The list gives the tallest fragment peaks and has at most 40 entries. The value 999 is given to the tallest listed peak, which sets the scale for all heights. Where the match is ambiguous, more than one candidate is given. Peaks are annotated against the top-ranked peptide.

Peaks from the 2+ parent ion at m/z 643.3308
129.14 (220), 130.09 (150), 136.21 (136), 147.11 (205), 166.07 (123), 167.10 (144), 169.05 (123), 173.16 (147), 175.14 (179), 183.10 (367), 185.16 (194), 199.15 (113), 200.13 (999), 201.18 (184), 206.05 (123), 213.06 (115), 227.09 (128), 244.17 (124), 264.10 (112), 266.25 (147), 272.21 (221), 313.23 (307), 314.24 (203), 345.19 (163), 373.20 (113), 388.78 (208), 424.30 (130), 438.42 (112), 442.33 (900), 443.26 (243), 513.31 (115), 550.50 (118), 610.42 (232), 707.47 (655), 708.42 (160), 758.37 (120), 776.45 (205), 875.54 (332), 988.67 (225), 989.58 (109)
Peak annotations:
- y1-H2O, 129.14
- y1, 147.11
- b2-NH3, 183.10
- b2, 200.13
- b3, 313.23
- y3, 345.19
- y8-H3PO4(2+), 388.78
- y4-H2O, 424.30
- y4, 442.33
- y4+i, 443.26
- y5, 513.31
- y6, 610.42
- y7, 707.47
- y7+i, 708.42
- y8-H3PO4, 776.45
- y9-H3PO4, 875.54
- y10-H3PO4, 988.67
- y10-H3PO4+i, 989.58
First choice: AQLVS[Phospho]PPAPPTK
Certainty: near certain
Calculated mass: 1284.6479 Da | Intensity explained: 65% | Backbone bonds with an ion: 8 of 11 | Protein match: WAS/WASL-interacting protein family member 3 (Wipf3, P0C7L0) | Location: 207-218 | Taxon: Mus musculus | Measured neutral mass: 1284.647 Da

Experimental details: organism=Mus musculus. Spectra were acquired on Orbitrap Fusion Lumos. Expect fragment mass errors of up to 0.5 m/z.